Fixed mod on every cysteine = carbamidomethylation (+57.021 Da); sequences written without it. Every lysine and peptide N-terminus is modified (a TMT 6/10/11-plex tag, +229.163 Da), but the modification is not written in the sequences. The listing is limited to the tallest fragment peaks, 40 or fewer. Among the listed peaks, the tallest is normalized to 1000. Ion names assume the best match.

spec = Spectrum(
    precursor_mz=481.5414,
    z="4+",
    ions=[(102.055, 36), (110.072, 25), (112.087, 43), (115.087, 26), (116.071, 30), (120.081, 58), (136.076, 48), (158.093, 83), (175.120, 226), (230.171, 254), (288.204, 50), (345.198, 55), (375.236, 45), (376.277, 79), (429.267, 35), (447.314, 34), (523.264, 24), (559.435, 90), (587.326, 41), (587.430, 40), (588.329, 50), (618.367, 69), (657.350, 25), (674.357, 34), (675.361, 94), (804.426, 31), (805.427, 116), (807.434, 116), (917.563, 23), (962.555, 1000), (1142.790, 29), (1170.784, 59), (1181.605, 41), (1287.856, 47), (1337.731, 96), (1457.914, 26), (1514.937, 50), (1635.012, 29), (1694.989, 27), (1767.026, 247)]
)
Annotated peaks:
102.055: immonium E
112.087: immonium R-NH3
120.081: immonium F
158.093: y1-NH3
175.120: y1
230.171: tag ion
523.264: y5
559.435: a1
587.430: b1
1142.790: a4
1170.784: b4
1457.914: b7
1514.937: b8
Hits:
* KPKEVMGGFSR (confident)
PTMs: only the fixed ones | Precursor mass error: -0.8 ppm | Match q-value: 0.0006 | Species: Homo sapiens | Residues whose order the peaks leave open: P2-E4, V5-M6, F9-S10

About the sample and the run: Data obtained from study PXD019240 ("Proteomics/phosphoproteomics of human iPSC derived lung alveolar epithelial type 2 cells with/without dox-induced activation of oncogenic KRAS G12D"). The sample was obtained from Homo sapiens. Recorded for this sample: strain: iPSC line with NKX2-1 GFP and SFTPC tdTomato reporters; material: iPSC-derived alveolar epithelial type 2 cells; genotype: doxycycline-inducible KRAS G12D in AAVS1; extract: whole proteome; tmt mix: doxycycline vs vehicle. Digestion enzyme: trypsin. MS instrument: Q Exactive HF-X. Multiply charged fragments may be listed at their singly charged m/z, since the data were charge-deconvoluted.